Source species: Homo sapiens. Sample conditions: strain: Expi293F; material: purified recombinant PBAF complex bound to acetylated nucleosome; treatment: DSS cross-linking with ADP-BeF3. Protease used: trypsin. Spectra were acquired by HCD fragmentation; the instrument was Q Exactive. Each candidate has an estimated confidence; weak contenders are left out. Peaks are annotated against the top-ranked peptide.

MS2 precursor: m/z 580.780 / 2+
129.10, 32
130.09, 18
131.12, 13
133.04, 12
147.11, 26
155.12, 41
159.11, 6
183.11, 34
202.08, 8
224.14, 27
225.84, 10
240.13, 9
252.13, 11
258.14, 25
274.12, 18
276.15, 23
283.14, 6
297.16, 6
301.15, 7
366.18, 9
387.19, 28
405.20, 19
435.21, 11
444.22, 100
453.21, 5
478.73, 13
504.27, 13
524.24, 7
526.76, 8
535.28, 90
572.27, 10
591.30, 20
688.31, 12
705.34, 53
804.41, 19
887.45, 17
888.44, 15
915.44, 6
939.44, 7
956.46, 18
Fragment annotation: 147.11 -> y1 +K | 276.15 -> y2 +E | 405.20 -> y3 +E | 504.27 -> y4 +V | 591.30 -> y5 +S | 705.34 -> y6 +N | 804.41 -> y7 +V | 887.45 -> y8 +T[Dehydrated] | 444.22 -> y8^2+ | 524.24 -> y9^2+ +C[Carbamidomethyl] | 274.12 -> b2 +LC[Carbamidomethyl] | 129.10 -> y1-18 | 130.09 -> y1-17 | 258.14 -> y2-18 | 387.19 -> y3-18 | 688.31 -> y6-17 | 572.27 -> precursor-17^2+ | 155.12 -> internal-T[Dehydrated]V-28 | 183.11 -> internal-T[Dehydrated]V | 202.08 -> internal-NS | 283.14 -> internal-VNS-18 | 297.16 -> internal-T[Dehydrated]VN | 301.15 -> internal-VNS | 133.04 -> C(cam) immonium
What it could be:
1. LC[Carbamidomethyl]T[Dehydrated]VNSVEEK (prob. 90%)
Molecular formula: C48H81N13O18S
Calculated mass: 1159.5543 Da
Bond coverage: 9 of 9
Neutral mass: 1159.545 Da
Order not fixed by the main ion series: none